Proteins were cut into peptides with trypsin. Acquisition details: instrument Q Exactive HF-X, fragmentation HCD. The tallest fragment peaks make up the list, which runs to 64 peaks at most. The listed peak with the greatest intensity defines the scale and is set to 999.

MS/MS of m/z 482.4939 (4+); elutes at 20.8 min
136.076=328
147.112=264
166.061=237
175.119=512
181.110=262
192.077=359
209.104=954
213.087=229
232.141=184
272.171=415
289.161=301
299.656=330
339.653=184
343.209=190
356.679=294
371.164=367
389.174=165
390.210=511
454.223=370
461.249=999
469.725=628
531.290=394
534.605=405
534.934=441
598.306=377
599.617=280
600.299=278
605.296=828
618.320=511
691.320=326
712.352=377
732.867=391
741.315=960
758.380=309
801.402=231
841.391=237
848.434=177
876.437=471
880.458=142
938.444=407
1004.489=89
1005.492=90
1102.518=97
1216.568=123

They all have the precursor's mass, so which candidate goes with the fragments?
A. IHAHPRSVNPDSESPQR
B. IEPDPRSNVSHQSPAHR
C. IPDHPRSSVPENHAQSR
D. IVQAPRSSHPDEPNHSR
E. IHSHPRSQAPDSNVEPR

C, which is IPDHPRSSVPENHAQSR.

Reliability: 0.99
Peak annotations: 175.119 = y1, 390.210 = y3, 461.249 = y4, 598.306 = y5, 299.656 = y5(2+), 712.352 = y6, 356.679 = y6(2+), 841.391 = y7, 938.444 = y8, 469.725 = y8(2+), 732.867 = y13(2+), 801.402 = y14(2+), 534.605 = y14(3+), 605.296 = y16(3+), 454.223 = y16(4+), 181.110 = int. HA-CO, 209.104 = int. HA, 213.087 = int. PD, 534.934 = y14(3+) M+1